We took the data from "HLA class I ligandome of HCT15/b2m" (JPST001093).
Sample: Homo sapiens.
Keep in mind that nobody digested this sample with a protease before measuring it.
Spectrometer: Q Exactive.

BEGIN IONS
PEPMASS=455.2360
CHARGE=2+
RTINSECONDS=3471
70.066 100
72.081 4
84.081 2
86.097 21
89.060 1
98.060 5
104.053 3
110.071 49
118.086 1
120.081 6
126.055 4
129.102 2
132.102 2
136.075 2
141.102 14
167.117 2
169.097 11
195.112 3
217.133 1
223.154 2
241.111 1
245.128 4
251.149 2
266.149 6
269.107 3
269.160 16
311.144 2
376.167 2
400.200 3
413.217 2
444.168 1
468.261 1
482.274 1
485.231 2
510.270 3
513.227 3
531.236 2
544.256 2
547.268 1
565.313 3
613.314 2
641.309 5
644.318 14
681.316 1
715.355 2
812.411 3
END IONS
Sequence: PPAPFMHI
Probability: 99%
Modifications: none | Formula: C44H64N10O9S | Monoisotopic mass: 908.4578 Da | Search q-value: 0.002 | Measured neutral mass: 908.457 Da | Residues whose order the peaks leave open: none
Fragment matches: Imm-P (70.07), Imm-L/I (86.10), Imm-M (104.05), Imm-H (110.07), Imm-F (120.08), y1+ (132.10), internal PA-CO (141.10), a2+ (167.12), internal PA (169.10), b2+ (195.11), internal PF-CO (217.13), internal MH-CO (241.11), internal PF (245.13), y2-H2O+ (251.15), b3+ (266.15), internal MH (269.11), y2+ (269.16), internal PFM (376.17), y3+ (400.20), internal PAPF (413.22), a5+ (482.27), b5+ (510.27), internal PFMH (513.23), internal PAPFM (544.26), y4+ (547.27), a6+ (613.31), b6+ (641.31), y5+ (644.32), internal PAPFMH (681.32), y6+ (715.36), y7+ (812.41)